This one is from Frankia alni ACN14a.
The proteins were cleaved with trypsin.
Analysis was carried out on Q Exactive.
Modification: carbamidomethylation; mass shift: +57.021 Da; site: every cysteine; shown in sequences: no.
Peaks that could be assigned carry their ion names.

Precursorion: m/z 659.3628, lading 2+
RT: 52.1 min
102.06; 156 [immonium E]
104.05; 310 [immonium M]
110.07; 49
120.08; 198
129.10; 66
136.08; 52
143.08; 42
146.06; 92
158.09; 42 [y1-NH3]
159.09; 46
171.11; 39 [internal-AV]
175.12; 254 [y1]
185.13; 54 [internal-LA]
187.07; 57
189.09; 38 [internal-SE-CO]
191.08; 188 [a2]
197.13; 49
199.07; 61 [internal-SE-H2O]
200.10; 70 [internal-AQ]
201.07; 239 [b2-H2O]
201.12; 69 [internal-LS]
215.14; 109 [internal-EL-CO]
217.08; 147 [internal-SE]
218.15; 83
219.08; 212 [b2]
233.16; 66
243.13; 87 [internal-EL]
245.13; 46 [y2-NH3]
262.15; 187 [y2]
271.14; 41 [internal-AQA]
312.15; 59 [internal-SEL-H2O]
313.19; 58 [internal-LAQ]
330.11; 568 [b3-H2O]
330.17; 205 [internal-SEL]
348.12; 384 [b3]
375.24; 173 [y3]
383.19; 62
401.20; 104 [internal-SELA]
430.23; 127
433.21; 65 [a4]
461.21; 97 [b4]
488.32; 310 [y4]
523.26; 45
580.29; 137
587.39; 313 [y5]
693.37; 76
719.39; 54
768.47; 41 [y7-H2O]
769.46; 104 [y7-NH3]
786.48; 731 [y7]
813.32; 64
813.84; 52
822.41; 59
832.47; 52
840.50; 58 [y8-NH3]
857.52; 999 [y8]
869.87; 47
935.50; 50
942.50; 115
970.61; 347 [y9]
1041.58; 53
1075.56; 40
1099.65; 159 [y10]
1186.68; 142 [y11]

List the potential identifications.
MSELAQAVLLSR, 99%